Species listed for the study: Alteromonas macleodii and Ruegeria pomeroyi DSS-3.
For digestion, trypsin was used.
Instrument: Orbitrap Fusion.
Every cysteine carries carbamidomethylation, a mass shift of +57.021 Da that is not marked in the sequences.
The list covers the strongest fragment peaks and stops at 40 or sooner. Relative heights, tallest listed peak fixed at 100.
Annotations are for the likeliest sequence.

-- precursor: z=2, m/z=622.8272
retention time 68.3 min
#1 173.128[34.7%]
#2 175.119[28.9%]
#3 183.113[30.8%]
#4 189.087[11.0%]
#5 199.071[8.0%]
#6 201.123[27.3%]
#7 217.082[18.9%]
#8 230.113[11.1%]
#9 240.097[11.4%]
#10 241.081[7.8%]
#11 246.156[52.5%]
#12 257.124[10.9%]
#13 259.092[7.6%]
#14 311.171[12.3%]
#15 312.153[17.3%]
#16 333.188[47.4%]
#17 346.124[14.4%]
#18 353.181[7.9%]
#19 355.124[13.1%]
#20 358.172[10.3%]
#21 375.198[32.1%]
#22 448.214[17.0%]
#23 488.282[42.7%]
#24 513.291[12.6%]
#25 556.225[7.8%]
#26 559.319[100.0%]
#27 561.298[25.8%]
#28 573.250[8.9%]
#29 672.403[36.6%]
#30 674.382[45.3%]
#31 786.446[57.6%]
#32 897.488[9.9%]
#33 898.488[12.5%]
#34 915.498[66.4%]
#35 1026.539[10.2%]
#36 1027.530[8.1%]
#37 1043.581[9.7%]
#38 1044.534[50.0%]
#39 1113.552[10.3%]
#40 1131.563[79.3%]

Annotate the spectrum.
a2 at 173.128; y1 at 175.119; b2-H2O at 183.113; internal SE-CO at 189.087; internal SE-H2O at 199.071; b2 at 201.123; internal SE at 217.082; internal EE-H2O at 241.081; y2 at 246.156; internal EE at 259.092; b3-H2O at 312.153; internal SEE at 346.124; y3-NH3 at 358.172; y3 at 375.198; y4 at 488.282; b5-NH3 at 556.225; y5 at 559.319; b5 at 573.250; y6 at 672.403; y7 at 786.446; y9 at 1044.534; y10-H2O at 1113.552; y10 at 1131.563

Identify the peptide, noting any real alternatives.
ISEENLAIEAR (confidence 0.99)
Likely co-fragmented peptide: VTQQILLDGTR, charge 2, m/z 622.35; its peaks: y3 at 333.188; y4 at 448.214; y5 at 561.298; y6 at 674.382; y9 at 1043.581